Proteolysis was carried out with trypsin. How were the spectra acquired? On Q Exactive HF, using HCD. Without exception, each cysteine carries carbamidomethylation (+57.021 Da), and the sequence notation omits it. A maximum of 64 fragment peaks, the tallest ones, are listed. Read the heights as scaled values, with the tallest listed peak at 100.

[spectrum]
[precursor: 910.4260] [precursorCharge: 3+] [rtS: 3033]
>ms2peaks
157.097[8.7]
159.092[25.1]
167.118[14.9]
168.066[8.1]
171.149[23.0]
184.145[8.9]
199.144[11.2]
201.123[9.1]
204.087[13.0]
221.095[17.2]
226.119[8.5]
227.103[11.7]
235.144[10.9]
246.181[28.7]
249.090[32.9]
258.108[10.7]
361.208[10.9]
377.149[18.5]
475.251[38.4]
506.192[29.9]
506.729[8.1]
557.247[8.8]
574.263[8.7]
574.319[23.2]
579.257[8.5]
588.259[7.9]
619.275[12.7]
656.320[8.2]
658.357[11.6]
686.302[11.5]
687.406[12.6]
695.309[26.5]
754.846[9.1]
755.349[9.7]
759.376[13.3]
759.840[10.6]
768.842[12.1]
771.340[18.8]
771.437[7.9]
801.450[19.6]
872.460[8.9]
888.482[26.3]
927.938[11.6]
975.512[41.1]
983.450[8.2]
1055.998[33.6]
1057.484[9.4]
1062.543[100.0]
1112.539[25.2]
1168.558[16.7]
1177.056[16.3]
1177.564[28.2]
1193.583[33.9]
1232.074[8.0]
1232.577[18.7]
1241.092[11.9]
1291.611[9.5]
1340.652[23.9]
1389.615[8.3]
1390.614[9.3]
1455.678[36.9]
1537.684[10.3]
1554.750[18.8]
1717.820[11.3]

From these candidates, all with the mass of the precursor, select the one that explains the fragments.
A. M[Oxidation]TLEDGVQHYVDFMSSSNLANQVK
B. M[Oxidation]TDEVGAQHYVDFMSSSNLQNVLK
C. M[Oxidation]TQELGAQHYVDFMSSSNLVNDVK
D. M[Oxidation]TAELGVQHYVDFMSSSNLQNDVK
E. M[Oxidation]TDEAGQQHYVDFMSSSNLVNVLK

Select C (M[Oxidation]TQELGAQHYVDFMSSSNLVNDVK).

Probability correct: 99%
Assignments: 246.181 y2; 361.208 y3; 475.251 y4; 574.319 y5; 687.406 y6; 801.450 y7; 888.482 y8; 975.512 y9; 1062.543 y10; 1193.583 y11; 1340.652 y12; 1455.678 y13; 1554.750 y14; 1717.820 y15; 927.938 y16^2+; 1055.998 y19^2+; 1112.539 y20^2+; 1177.056 y21^2+; 1241.092 y22^2+; 1291.611 y23^2+; 249.090 b2; 377.149 b3; 506.192 b4; 619.275 b5; 506.729 b9^2+; 588.259 b10^2+; 1389.615 b12; 695.309 b12^2+; 768.842 b13^2+; 983.450 y17-17^2+; 1232.074 y22-18^2+; 1232.577 y22-17^2+; 579.257 b10-18^2+; 686.302 b12-18^2+; 759.840 b13-18^2+; 221.095 a2; 258.108 internal QE; 1177.564 y21^2+ isotope; 1390.614 b12 isotope